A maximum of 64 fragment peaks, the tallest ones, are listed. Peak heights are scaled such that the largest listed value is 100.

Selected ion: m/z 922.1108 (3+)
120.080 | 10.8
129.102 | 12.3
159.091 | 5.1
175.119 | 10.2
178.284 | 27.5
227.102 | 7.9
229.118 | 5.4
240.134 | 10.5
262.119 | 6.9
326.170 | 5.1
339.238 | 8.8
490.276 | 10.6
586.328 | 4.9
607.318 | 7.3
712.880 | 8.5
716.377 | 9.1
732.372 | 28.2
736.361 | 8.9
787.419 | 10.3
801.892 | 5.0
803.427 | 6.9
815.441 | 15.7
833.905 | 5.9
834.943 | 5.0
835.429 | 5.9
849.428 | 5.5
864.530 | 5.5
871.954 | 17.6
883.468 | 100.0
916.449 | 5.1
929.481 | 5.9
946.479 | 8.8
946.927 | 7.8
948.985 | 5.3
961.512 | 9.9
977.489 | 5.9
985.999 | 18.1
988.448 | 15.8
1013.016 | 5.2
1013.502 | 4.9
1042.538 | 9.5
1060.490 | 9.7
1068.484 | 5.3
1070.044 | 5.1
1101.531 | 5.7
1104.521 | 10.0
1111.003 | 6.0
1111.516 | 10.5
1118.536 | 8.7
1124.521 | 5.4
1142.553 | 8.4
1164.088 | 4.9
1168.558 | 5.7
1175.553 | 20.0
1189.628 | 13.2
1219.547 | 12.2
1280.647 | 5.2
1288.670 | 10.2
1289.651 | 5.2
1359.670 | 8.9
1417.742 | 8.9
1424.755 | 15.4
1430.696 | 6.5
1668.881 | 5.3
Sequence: FNSYNNAGMPPFPIIIHDEPTYAR
Certainty: 99%
Lower-ranked matches: -
Modifications: none | Theoretical neutral mass: 2763.3115 Da | Precursor mass error: -0.3 ppm | Share of listed intensity explained: 34% | Cleavages seen: 13 of 23 | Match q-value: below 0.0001 | Protein: Inactive tyrosine-protein kinase PEAK1 (PEAK1, Q9H792) | Protein's organism: Homo sapiens | Neutral mass: 2763.311 Da | Order not shown by the fragments: F1-N2, S3-N5, P11-F12, P13-I15, H17-D18, P20-A23
Assignments: 120.080 imm. F, 175.119 y1, 262.119 b2, 607.318 y5, 712.880 y12++, 736.361 y6, 834.943 y14++, 883.468 y15++, 948.985 y16++, 977.489 y17++, 988.448 y8, 1013.016 y18++, 1070.044 y19++, 1101.531 y9, 1118.536 y20-NH3++, 1424.755 y12, 1668.881 y14

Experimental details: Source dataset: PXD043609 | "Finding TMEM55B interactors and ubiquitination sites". The analysed material came from Homo sapiens. Experimental condition: strain: U2OS; material: cells; genotype: overexpression of TMEM55B-GFP; extract: GFP immunoprecipitation, gel bands. Digest: trypsin. Run on Orbitrap Fusion Lumos, fragmented with HCD.